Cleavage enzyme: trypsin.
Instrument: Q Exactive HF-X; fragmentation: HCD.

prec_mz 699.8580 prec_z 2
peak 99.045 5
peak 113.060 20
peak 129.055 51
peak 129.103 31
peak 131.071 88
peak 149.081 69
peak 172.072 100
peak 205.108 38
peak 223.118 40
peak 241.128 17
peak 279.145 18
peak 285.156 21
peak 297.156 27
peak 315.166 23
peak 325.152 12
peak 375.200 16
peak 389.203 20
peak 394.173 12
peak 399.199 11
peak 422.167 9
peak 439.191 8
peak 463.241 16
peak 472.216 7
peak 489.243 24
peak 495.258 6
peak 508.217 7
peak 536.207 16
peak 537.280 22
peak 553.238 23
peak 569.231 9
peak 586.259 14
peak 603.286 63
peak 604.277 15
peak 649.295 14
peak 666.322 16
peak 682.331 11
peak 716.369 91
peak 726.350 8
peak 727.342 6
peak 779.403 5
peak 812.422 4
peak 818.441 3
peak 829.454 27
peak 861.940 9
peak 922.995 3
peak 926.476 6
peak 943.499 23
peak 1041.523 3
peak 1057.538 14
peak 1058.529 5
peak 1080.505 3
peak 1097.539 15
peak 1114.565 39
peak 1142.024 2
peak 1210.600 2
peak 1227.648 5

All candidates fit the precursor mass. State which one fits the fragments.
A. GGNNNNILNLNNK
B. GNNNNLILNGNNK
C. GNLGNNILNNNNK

C, i.e. GNLGNNILNNNNK. Counting the matched b and y ions gives 1 for A, 3 for B and 11 for C.

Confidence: 0.99
Identified fragments: y1-18 at 129.103, b2 at 172.072, b3 at 285.156, b4-17 at 325.152, y3 at 375.200, internal NLGN at 399.199, b5-17 at 439.191, y4-17 at 472.216, y4 at 489.243, b6-17 at 553.238, y5-17 at 586.259, y5 at 603.286, b7-17 at 666.322, y6 at 716.369, b8-17 at 779.403, y7-17 at 812.422, y7 at 829.454, y8-17 at 926.476, y8 at 943.499, y9 at 1057.538, y10-17 at 1097.539, y10 at 1114.565, y11 at 1227.648